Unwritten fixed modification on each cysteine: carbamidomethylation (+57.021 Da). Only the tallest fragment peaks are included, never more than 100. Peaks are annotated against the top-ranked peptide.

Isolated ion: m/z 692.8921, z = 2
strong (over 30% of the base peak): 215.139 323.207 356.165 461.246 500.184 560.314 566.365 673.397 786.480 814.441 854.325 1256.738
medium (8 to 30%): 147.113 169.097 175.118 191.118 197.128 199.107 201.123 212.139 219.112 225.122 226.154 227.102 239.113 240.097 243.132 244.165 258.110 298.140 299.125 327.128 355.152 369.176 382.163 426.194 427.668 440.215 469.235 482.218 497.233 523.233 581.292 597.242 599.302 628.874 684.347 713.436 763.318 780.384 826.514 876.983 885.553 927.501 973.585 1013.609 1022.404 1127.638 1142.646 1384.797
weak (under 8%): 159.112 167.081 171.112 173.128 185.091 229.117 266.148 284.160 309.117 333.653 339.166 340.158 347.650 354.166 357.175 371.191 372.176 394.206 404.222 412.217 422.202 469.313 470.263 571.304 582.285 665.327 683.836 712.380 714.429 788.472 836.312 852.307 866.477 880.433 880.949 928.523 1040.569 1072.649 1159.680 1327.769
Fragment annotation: {"175.118": "y1", "404.222": "y4", "461.246": "y5", "560.314": "y6", "673.397": "y7", "786.480": "y8", "885.553": "y9", "1013.609": "y10", "1142.646": "y11", "243.132": "b2", "372.176": "b3", "599.302": "b5", "712.380": "b6", "225.122": "b2-H2O", "354.166": "b3-H2O", "482.218": "b4-H2O", "581.292": "b5-H2O", "215.139": "a2", "571.304": "a5", "339.166": "EQV-H2O internal", "357.175": "EQV internal", "371.191": "IEQ internal"}
Interpretation: EIEQVILVGGATR
Reliability: 99%
Modifications: none | Theoretical neutral mass: 1383.7722 Da | Precursor error: -1.8 ppm | Intensity explained: 26% | Cleavages seen: 9 of 12

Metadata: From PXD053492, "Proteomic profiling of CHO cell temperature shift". Sample species: Cricetulus griseus. Experimental condition: strain: CHO-K1 (monoclonal antibody producing); material: cells; medium: SFM-II; treatment: 37 °C (no shift). Protease used: trypsin. Spectra from Orbitrap Eclipse, fragmentation method HCD.